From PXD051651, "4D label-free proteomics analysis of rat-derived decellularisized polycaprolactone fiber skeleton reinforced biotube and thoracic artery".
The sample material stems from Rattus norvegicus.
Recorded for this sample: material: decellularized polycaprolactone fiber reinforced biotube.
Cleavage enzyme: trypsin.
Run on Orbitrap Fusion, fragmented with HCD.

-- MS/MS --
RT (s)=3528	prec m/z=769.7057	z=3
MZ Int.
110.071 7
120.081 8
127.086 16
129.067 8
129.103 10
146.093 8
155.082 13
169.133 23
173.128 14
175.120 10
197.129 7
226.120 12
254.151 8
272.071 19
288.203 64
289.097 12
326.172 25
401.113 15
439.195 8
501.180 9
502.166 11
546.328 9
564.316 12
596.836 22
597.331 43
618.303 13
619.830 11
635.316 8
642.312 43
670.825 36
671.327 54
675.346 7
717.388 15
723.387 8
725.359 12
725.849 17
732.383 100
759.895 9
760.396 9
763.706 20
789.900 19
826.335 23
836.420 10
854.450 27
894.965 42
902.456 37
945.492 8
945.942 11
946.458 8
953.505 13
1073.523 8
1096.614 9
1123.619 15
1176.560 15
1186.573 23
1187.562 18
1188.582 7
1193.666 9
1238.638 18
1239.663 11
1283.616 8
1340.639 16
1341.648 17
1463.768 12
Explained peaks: 175.120 is y1 +R; 288.203 is y2 +I; 717.388 is y6; 854.450 is y7 +H; 953.505 is y8 +V; 1123.619 is y10 +GI; 1238.638 is y11 +N(+0.98); 619.830 is y11++; 1463.768 is y13 +PQ; 732.383 is y13++; 789.900 is y14++ +D; 894.965 is y16++ +PL; 945.492 is y17++ +T; 289.097 is b2 +QC(+57.02); 675.346 is y12-NH3++; 723.387 is y13-H2O++; 272.071 is b2-NH3; 401.113 is b3-NH3; 501.180 is b4-H2O; 502.166 is b4-NH3; 826.335 is b7-H2O; 763.706 is parent-H2O+++; 226.120 is internal PQ; 326.172 is internal PLD; 110.071 is imm H
Call: QC(+57.02)ETPLDPQN(+0.98)GIVHVNTDIR
P(correct): 99%
Mods: carbamidomethylation on C2 and deamidation on N10; Monoisotopic mass: 2306.0961 Da; Intensity explained: 46%; Backbone bonds with an ion: 12 of 19; Neutral mass: 2306.095 Da; Residues the ladder does not order: Q1-C2, P5-L6, P8-Q9, G11-I12, V15-D18